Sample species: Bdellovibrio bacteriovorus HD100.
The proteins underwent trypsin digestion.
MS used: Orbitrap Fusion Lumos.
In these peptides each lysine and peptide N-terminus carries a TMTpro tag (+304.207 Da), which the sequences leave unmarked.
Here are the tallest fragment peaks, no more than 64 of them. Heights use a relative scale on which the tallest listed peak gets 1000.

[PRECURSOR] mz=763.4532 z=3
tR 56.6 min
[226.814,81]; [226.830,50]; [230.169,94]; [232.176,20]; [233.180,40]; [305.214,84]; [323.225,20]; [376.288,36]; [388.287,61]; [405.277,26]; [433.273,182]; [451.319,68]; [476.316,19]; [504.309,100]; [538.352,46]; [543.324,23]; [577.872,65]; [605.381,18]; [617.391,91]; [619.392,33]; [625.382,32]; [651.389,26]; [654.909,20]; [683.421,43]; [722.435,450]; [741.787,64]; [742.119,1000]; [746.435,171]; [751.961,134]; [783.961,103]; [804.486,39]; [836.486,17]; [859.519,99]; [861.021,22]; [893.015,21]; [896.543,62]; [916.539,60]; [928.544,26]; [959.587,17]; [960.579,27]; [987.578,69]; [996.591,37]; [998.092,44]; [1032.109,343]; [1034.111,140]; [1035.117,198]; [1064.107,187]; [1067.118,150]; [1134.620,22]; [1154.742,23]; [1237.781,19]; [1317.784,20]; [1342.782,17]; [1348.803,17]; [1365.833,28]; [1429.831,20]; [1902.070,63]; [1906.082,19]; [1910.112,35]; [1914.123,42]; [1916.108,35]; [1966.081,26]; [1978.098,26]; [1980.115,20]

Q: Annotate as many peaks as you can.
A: 451.319 y1, 538.352 y2, 625.382 y3, 722.435 y4, 1154.742 y5, 577.872 y5++, 651.389 y6++, 1429.831 y8, 836.486 y10++, 928.544 y12++, 433.273 b1, 504.309 b2, 617.391 b3, 746.435 b4, 859.519 b5, 916.539 b6, 987.578 b7, 1134.620 b8, 783.961 b9++, 1237.781 y6-CH4SO, 619.392 y6-CH4SO++, 1365.833 y8-CH4SO, 804.486 y10-CH4SO++, 896.543 y12-CH4SO++, 405.277 a1, 476.316 a2, 959.587 a7, 742.119 precursor-CH4SO+++, 305.214 intact tag

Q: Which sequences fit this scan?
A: QALELGAM(ox)KPSSK
Confidence: confident
Runners-up: none close

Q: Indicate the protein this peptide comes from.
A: Long-chain-fatty-acid--CoA ligase (fadD, Q6MM42), residues 188 to 200.

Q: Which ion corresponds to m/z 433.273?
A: That peak, m/z 433.273, is b1: the first residue (Q), charge 1+.

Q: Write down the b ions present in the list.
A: b1, b2, b3, b4, b5, b6, b7, b8 and b9.